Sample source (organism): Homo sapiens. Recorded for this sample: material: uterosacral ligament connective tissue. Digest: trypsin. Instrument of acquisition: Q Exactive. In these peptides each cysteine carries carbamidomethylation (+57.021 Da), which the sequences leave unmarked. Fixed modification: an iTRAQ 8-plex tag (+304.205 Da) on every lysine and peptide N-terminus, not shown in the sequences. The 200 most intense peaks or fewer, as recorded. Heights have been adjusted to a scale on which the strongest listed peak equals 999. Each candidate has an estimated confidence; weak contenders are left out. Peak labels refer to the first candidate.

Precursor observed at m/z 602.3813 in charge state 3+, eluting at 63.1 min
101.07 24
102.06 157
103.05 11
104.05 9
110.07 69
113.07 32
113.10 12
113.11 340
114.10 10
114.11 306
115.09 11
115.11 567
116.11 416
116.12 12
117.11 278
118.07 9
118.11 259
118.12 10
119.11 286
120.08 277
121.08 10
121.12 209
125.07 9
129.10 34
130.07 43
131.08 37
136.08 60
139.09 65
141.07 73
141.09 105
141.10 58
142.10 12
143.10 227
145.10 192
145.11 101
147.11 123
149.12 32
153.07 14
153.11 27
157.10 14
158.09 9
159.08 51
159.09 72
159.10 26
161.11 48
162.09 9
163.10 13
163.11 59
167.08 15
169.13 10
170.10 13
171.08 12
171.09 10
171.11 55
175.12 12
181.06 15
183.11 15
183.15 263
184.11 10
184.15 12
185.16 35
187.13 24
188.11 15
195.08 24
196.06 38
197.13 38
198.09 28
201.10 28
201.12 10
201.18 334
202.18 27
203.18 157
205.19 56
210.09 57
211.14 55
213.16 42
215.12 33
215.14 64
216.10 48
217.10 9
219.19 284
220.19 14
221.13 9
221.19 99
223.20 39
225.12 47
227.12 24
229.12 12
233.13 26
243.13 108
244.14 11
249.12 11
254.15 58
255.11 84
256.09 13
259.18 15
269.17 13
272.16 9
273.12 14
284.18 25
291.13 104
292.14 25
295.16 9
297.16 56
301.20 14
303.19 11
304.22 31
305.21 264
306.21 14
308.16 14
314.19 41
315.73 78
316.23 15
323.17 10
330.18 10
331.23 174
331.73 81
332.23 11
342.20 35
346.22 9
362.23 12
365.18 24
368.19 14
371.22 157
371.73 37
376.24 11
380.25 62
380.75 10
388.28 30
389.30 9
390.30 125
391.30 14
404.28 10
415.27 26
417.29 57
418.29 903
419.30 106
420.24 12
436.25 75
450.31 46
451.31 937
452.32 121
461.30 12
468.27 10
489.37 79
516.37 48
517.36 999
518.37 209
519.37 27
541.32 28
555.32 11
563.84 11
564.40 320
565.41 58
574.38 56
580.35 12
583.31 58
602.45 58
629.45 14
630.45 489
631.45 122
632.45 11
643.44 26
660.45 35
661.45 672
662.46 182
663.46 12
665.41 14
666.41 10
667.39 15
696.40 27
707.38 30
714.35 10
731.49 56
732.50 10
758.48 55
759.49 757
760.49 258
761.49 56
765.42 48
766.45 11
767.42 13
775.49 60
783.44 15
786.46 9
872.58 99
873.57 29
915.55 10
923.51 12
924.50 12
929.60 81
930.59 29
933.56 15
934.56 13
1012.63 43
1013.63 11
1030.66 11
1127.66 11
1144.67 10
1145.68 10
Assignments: 451.31 [y1], 564.40 [y2], 661.45 [y3], 331.23 [y3^2], 775.49 [y4], 933.56 [y6], 418.29 [b1], 517.36 [b2], 630.45 [b3], 759.49 [b4], 872.58 [b5], 929.60 [b6], 1144.67 [b8], 643.44 [y3-H2O], 915.55 [y6-H2O], 1012.63 [b7-H2O], 1127.66 [b8-NH3], 390.30 [a1], 489.37 [a2], 731.49 [a4], 131.08 [int(GT-CO)], 141.07 [int(GT-H2O)], 159.08 [int(GT)], 171.11 [int(LG)], 183.15 [int(PL-CO)], 185.16 [int(VI-CO)], 198.09 [int(TN-H2O)], 211.14 [int(PL)], 213.16 [int(VI)], 215.14 [int(IE-CO)], 216.10 [int(TN)], 225.12 [int(IE-H2O)], 243.13 [int(IE)], 254.15 [int(LGT-H2O)], 255.11 [int(GTN-H2O)], 272.16 [int(LGT)], 273.12 [int(GTN)], 342.20 [int(VIE)], 102.06 [immonium E], 305.21 [cleaved tag], 113.11 [tag reporter], 114.10 [tag reporter], 114.11 [tag reporter], 115.11 [tag reporter], 116.11 [tag reporter], 116.12 [tag reporter], 117.11 [tag reporter], 118.11 [tag reporter], 118.12 [tag reporter], 119.11 [tag reporter], 121.12 [tag reporter], 184.15 [int(PL-CO) 13C], 217.10 [int(TN) 13C], 244.14 [int(IE) 13C], 306.21 [cleaved tag 13C], 331.73 [y3^2 13C], 332.23 [y3^2 13C2], 391.30 [a1 13C], 419.30 [b1 13C], 518.37 [b2 13C], 519.37 [b2 13C2], 565.41 [y2 13C], 631.45 [b3 13C], 632.45 [b3 13C2], 662.46 [y3 13C], 663.46 [y3 13C2], 732.50 [a4 13C], 760.49 [b4 13C], 761.49 [b4 13C2], 930.59 [b6 13C], 934.56 [y6 13C], 1013.63 [b7-H2O 13C], 1145.68 [b8 13C]
Top hit: IVIELGTNPLK
Confidence: near certain
PTMs: only the fixed ones
Molecular formula: C69[13C]14H145N19[15N]2O22
Theoretical neutral mass: 1804.1283 Da
Error: -3.5 ppm
Bond coverage: 10 of 10
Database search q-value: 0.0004
Protein: Decorin (DCN, P07585)
Position in protein: 177-187
Taxon: Homo sapiens
Measured neutral mass: 1804.122 Da
Specificity: one end was not made by the enzyme
Order taken from the database: none